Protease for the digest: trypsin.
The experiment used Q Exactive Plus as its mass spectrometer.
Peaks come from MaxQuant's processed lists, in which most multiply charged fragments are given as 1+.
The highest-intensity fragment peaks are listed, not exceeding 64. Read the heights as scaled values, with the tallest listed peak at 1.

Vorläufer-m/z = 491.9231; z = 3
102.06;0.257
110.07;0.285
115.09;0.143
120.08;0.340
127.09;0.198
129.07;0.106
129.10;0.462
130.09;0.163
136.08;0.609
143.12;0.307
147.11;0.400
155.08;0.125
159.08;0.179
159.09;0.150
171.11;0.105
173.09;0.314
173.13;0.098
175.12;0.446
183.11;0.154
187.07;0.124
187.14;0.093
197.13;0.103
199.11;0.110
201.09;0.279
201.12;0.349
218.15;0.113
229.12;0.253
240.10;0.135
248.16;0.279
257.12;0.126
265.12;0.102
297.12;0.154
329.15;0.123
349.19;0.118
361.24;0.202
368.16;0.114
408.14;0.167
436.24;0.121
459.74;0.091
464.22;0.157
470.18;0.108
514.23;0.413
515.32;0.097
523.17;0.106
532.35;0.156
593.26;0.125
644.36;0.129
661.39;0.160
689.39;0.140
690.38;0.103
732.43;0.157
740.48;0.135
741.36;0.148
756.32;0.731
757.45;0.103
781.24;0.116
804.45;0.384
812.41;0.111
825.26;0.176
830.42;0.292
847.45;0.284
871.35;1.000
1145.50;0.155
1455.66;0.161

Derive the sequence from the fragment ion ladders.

The neutral mass calculated from the precursor m/z 491.9231 and charge 3+ is 1472.747 Da.

y series | from C-terminus | start H2O + H+ (19.018):
y1 147.11: +128.09 = K
y2 248.16: +101.05 = T
y3 361.24: +113.08 = L/I
y4 532.35: +171.11 = K(+43.01)
y5 661.39: +129.04 = E
y6 732.43: +71.04 = A
y7 847.45: +115.02 = D
From the last y ion to the whole peptide (MH+): 626.30 = an unassigned stretch

b series from the N-terminal end, starting value H+ (1.007):
b2 201.09: +200.08 = a gap that fits A + E (order open)
b3 329.15: +128.06 = Q
b5 514.23: +185.08 = a gap that fits A + N, or G + Q (order open)

From b 514.23, y 847.45 and the neutral mass: 113.08 = L/I

Result: <gap 200.08>Q<gap 185.08>LDAEK(+43.01)LTK, incomplete where a mass is shown. Mass does not tell L from I, so L stands for either.

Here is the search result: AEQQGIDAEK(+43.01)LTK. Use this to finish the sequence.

200.08 = AE (calculated 200.080)
185.08 = QG (calculated 185.080)
The peptide's calculated mass is 1472.747 Da.

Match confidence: very likely, 90%
Peak assignments:
102.06 immonium E
129.10 y(1)-H2O
130.09 y(1)-NH3
147.11 y(1)
173.09 a(2)
201.09 b(2)
248.16 y(2)
329.15 b(3)
361.24 y(3)
514.23 b(5)
515.32 y(4)-NH3
532.35 y(4)
644.36 y(5)-NH3
661.39 y(5)
732.43 y(6)
830.42 y(7)-NH3
847.45 y(7)